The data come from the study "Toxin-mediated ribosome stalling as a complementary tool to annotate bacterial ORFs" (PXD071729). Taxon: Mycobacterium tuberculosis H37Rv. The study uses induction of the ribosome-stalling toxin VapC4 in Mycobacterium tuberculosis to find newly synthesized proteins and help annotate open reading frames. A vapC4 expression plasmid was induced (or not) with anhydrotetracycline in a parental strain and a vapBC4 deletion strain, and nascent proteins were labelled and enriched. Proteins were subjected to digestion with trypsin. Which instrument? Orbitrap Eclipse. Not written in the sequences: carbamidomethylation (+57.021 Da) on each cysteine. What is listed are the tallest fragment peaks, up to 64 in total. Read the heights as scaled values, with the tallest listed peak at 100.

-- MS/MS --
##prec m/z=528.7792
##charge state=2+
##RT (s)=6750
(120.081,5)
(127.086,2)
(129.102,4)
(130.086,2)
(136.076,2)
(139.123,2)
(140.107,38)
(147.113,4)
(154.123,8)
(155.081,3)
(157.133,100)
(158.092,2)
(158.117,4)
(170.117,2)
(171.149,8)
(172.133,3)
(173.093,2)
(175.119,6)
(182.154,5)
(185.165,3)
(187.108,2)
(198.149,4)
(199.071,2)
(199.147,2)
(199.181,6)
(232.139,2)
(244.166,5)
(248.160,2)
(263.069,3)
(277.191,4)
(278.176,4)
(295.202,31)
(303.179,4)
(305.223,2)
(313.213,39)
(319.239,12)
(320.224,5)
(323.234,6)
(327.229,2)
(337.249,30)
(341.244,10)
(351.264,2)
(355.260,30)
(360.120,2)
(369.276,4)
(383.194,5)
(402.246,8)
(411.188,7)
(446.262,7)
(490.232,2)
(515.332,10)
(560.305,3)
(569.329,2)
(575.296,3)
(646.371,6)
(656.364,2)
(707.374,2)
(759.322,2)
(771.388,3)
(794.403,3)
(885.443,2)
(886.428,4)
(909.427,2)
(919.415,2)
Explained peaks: 155.081 a2, 158.092 y1-NH3, 175.119 y1, 232.139 y2, 303.179 y3, 383.194 a4, 402.246 y4, 411.188 b4, 515.332 y5, 646.371 y6
Proposed peptides:
1. [Gln->pyro-Glu]-QADLMIVAGR, probability 0.90
Modified residues: cyclisation to pyroglutamate on the N-terminus; Precursor mass error: +0.5 ppm; Explained intensity: 11%; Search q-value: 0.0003; Observed mass: 1055.544 Da
Apparently also in the isolation window: M[Oxidation]DSFNPTTK (2+), giving 147.113 y1, 248.160 y2, 263.069 b2, 446.262 y4, 560.305 y5, 707.374 y6, 794.403 y7, 909.427 y8